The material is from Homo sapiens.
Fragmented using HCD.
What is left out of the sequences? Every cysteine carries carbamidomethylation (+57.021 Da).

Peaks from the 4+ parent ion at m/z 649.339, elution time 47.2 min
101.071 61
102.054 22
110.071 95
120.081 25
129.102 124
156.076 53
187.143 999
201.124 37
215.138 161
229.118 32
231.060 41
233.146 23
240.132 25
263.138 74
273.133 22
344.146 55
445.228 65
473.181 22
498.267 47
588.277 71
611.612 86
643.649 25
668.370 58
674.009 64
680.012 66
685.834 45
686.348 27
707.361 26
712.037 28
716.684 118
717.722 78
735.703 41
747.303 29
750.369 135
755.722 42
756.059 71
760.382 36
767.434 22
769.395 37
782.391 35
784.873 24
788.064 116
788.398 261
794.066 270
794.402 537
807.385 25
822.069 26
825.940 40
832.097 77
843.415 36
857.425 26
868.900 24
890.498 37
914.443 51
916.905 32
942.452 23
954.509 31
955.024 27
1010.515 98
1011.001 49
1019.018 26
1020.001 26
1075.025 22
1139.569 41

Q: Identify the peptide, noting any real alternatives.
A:
  TIDDLEEKLAQAKEENVGLHQTL (0.99)

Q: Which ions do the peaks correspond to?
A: 101.07 immonium Q | 102.05 immonium E | 110.07 immonium H | 187.14 a2+ | 201.12 int. ID-CO | 215.14 b2+ | 229.12 int. ID | 231.06 int. DD | 233.15 y2+ | 473.18 int. DDLE | 498.27 y4+ | 668.37 y6+ | 755.72 y20+++ | 756.06 y20+++ M+1 | 760.38 y14-H2O++ | 767.43 y7+ | 769.40 y14++ | 788.06 b21+++ | 788.40 b21+++ M+1 | 794.07 y21+++ | 794.40 y21+++ M+1 | 825.94 y15++ | 857.43 b15++ | 914.44 b16++ | 954.51 y17++ | 1010.52 y9+ | 1019.02 y18++ | 1139.57 y10+

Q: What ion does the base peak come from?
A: The peak at m/z 187.143 comes from a2+, that is, the first 2 residues (TI), charge 1+, minus CO.

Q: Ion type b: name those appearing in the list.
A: b2, b15, b16 and b21.

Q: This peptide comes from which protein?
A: Tropomyosin alpha-4 chain (TPM4, P67936), residues 216 to 238.